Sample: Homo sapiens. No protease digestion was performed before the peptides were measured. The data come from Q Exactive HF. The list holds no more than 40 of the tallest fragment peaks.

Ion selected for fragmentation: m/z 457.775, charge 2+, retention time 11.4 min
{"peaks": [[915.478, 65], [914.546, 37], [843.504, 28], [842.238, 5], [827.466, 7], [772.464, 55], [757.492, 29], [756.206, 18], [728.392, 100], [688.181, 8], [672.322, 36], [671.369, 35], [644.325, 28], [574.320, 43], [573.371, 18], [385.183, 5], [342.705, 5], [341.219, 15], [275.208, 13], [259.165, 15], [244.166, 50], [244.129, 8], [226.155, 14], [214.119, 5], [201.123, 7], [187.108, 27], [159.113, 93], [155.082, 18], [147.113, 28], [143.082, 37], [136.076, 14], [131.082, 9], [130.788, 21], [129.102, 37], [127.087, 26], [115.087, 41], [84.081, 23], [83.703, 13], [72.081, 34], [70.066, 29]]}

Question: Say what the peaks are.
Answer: y1 +K at 147.11 | y2 +K at 275.21 | y5 +NAI at 573.37 | y7 +AQ at 772.46 | y8 +A at 843.50 | b2 +AA at 143.08 | b3 +A at 214.12 | y1-H2O at 129.10 | y6-NH3^2 at 342.71 | a2 at 115.09 | precursor at 914.55 | int(AAQN) at 385.18 | imm(K-NH3) at 84.08

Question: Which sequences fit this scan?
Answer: AAAQNAIKK - 99%
Apparently also in the isolation window: SVGPPSKDK, charge 2, m/z 457.75; its peaks: b2 at 187.11 | b3 at 244.13 | y5 at 574.32 | y6 at 671.37 | y7 at 728.39 | y8 at 827.47